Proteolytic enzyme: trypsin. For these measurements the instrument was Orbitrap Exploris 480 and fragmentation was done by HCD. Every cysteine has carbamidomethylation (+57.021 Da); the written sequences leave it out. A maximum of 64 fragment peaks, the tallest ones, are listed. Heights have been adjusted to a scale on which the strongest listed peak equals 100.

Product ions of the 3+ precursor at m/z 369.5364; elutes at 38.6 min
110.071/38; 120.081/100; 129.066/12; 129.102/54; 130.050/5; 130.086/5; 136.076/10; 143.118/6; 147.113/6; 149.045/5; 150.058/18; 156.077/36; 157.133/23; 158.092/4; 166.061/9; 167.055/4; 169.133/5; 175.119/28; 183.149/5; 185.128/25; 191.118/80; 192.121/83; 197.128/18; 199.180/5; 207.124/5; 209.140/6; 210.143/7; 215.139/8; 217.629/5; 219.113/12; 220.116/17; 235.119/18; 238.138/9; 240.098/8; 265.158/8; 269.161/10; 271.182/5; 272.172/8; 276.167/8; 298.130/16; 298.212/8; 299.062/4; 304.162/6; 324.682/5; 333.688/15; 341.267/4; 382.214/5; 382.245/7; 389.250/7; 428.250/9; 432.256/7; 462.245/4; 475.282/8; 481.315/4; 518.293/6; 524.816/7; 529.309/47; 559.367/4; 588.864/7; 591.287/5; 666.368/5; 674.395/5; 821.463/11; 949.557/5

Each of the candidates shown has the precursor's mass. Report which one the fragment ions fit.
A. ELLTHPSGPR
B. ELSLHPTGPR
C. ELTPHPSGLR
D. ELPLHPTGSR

Answer: C
Ion matches (b and y): 2 for A, 2 for B, 7 for C and 1 for D.

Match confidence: firm, 99%
Annotation: y1 175.119 | y4 432.256 | y5 529.309 | y5 2+ 265.158 | y6 666.368 | y6 2+ 333.688 | y7 2+ 382.214 | y1-NH3 158.092 | y6-H2O 2+ 324.682 | a2 215.139 | immonium H 110.071